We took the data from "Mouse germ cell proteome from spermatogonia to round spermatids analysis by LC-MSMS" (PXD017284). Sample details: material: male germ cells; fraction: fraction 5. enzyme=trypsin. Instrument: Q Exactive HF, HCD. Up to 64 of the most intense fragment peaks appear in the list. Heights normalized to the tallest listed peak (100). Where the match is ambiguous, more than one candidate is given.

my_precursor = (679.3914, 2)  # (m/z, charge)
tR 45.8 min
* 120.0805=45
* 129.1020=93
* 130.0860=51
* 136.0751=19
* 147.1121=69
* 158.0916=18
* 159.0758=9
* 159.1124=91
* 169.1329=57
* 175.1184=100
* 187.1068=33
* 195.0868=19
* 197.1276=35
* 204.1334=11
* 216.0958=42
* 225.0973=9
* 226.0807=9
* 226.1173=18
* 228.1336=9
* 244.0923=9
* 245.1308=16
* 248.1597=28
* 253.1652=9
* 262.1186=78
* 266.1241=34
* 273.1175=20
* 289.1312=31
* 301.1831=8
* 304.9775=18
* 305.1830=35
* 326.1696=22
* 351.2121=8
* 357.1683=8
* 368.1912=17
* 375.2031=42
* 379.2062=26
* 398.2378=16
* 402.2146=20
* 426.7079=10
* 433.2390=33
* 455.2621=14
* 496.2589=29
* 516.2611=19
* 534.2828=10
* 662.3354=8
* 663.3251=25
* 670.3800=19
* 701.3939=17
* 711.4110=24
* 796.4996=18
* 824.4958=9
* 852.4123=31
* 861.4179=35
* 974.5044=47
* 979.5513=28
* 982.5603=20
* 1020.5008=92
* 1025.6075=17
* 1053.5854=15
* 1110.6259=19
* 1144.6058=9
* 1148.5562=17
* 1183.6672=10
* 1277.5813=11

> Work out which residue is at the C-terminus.
It is lysine (K).

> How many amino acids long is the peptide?
Residue count: 13.

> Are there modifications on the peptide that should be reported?
No.

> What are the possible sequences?
LRDVLNLTGAGTK
ID confidence: 0.99

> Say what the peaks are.
129.1020 (y1-H2O); 130.0860 (y1-NH3); 147.1121 (y1); 248.1597 (y2); 253.1652 (b2-NH3); 305.1830 (y3); 368.1912 (b3-NH3); 433.2390 (y5); 534.2828 (y6); 670.3800 (precursor-H2O++); 711.4110 (b6); 796.4996 (a7); 824.4958 (b7); 982.5603 (b9); 1025.6075 (a10); 1053.5854 (b10); 1110.6259 (b11)

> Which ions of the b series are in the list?
b6, b7, b9, b10 and b11.

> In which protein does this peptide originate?
Centriolin (Cntrl, A2AL36), residues 1096 to 1108.

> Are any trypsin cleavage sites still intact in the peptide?
The missed-cleavage count is 1, with no cut after R2.

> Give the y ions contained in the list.
y1, y2, y3, y5 and y6.